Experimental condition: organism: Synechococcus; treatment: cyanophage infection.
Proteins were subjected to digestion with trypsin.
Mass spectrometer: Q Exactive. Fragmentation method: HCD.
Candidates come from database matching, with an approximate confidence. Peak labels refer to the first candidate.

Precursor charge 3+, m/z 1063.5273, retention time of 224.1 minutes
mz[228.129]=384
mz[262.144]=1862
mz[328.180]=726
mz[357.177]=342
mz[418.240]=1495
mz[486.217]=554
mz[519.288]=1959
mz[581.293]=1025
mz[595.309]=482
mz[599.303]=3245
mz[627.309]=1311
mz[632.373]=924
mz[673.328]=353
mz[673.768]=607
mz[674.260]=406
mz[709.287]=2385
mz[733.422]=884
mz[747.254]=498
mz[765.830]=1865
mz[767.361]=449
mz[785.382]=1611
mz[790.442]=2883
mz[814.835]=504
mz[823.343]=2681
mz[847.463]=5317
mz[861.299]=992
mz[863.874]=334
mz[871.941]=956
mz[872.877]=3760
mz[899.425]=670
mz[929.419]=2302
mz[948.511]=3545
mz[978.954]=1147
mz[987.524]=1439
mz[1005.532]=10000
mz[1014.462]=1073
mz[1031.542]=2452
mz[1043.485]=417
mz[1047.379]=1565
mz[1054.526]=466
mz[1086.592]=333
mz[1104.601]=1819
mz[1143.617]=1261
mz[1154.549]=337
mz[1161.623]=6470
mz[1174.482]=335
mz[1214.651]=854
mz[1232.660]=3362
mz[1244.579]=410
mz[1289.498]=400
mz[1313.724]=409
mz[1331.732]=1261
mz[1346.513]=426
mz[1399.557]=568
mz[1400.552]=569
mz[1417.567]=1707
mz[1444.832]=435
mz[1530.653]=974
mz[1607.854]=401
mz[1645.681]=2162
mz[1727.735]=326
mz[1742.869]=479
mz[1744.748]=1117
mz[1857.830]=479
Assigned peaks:
y4	418.240
y5 +T	519.288
y6 +I	632.373
y7 +T	733.422
y8 +G	790.442
y9 +G	847.463
y10 +T	948.511
y11 +G	1005.532
y12 +V	1104.601
y13 +G	1161.623
y14 +A	1232.660
y15 +V	1331.732
b4	357.177
b5 +E	486.217
b6 +I	599.303
b7 +W	785.382
b8 +N	899.425
b9 +D	1014.462
b10 +C(+57.02)	1174.482
b13 +DGA	1417.567
b14 +I	1530.653
b15 +D	1645.681
b16 +V	1744.748
b17 +L	1857.830
y11-H2O	987.524
y12-H2O	1086.592
y13-H2O	1143.617
y14-H2O	1214.651
y15-H2O	1313.724
b6-H2O	581.293
b13-H2O	1399.557
b13-NH3	1400.552
b16-NH3	1727.735
Potential peptides:
#1 TTGPEIWNDC(+57.02)DGAIDVLVAGVGTGGTITGVSR	99%
Modified residues: carbamidomethylation on C10 | Calculated mass: 3187.5456 Da | Mass error: +4.5 ppm | Matched intensity: 66% | Bond coverage: 23 of 31 | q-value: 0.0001 | Order not fixed by the main ion series: T1-P4, D11-A13, G29-R32